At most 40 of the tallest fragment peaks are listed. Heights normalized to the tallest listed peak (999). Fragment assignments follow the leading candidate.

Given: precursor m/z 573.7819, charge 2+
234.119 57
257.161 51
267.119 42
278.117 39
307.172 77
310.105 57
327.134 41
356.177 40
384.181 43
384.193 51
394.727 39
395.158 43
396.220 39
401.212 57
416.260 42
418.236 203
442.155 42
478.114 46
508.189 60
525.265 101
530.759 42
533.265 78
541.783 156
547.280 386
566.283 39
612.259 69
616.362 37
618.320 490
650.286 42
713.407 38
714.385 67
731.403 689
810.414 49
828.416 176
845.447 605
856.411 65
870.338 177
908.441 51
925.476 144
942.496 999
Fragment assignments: 418.236: y4, 547.280: y5, 618.320: y6, 731.403: y7, 845.447: y8, 942.496: y9, 257.161: y2-17, 401.212: y4-17, 714.385: y7-17, 828.416: y8-17, 925.476: y9-17, 908.441: b10-64, 541.783: prec-64^2, 396.220: internal-PNLA, 525.265: internal-PNLAE
ID: GM[Oxidation]PNLAESGVR
Estimated confidence: very strong
Mods: oxidation on M2 | Molecular formula: C46H79N15O17S | Monoisotopic mass: 1145.5499 Da | Mass error: -0.6 ppm | Matched intensity: 76% | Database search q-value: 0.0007 | Neutral mass: 1145.549 Da

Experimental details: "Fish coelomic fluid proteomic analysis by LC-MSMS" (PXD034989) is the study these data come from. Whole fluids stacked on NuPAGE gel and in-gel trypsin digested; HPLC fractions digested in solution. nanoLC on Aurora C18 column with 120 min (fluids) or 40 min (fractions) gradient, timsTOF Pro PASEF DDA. Protein cleavage by trypsin. Tandem mass spectra were obtained on timsTOF Pro.